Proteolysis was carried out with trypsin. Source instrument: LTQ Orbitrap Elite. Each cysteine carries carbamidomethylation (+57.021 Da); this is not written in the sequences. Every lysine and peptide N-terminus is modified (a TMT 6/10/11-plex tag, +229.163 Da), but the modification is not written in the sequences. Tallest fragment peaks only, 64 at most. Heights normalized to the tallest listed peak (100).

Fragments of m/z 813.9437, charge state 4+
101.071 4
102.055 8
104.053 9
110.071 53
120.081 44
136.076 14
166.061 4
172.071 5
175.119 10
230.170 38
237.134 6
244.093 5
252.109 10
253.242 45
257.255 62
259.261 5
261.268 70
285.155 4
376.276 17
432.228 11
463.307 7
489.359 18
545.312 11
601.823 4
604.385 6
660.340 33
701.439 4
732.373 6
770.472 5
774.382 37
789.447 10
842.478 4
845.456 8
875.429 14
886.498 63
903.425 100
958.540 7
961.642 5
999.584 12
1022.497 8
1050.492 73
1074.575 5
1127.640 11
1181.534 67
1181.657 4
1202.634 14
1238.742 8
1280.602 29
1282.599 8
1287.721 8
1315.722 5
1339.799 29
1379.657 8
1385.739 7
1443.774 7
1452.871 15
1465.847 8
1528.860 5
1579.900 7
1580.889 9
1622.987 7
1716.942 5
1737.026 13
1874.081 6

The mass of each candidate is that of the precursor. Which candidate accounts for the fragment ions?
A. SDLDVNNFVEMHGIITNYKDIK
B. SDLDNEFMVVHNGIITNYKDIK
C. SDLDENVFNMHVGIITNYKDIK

B

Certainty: 99%
Marked peaks: 102.055: imm(E); 104.053: imm(M); 110.071: imm(H); 120.081: imm(F); 136.076: imm(Y); 172.071: internal NG; 230.170: whole tag; 237.134: internal VH; 244.093: internal NE; 252.109: internal HN; 285.155: internal NGI; 376.276: y1; 432.228: b2; 489.359: y2; 545.312: b3; 604.385: y3; 660.340: b4; 774.382: b5; 875.429: a6; 903.425: b6; 961.642: y4; 1022.497: a7; 1050.492: b7; 1181.534: b8; 1238.742: y6; 1280.602: b9; 1339.799: y7; 1379.657: b10; 1452.871: y8; 1622.987: y10; 1737.026: y11; 1874.081: y12